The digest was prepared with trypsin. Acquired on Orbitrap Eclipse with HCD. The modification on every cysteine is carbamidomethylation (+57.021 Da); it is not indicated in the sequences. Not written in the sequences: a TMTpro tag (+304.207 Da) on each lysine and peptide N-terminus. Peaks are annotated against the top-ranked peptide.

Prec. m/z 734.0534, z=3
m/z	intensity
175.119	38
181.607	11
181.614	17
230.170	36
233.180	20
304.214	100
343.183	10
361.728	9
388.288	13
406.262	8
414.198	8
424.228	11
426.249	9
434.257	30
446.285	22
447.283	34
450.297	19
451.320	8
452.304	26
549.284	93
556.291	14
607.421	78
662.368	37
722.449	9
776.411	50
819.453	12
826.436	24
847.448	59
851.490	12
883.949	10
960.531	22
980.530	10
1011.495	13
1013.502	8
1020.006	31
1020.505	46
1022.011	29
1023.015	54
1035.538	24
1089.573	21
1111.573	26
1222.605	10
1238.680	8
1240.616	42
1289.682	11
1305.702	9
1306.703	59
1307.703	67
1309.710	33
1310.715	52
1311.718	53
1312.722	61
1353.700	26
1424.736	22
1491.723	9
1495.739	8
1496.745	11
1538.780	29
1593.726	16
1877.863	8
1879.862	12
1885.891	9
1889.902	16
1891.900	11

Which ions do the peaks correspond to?
175.119 = y1; 607.421 = y2; 304.214 = y2 2+; 722.449 = y3; 361.728 = y3 2+; 851.490 = y4; 426.249 = y4 2+; 980.530 = y5; 1111.573 = y6; 556.291 = y6 2+; 1240.616 = y7; 1353.700 = y8; 1424.736 = y9; 1538.780 = y10; 826.436 = y11 2+; 883.949 = y12 2+; 434.257 = b1; 549.284 = b2; 662.368 = b3; 776.411 = b4; 847.448 = b5; 960.531 = b6; 1089.573 = b7; 1593.726 = b11; 1222.605 = y7-H2O; 406.262 = a1; 819.453 = a5; 414.198 = internal DINA

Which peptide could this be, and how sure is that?
* EDINAIEMEEDKR - 0.99

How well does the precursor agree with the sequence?
Error in ppm: +2.1 (calculated m/z 734.0519).

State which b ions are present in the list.
b1, b2, b3, b4, b5, b6, b7 and b11.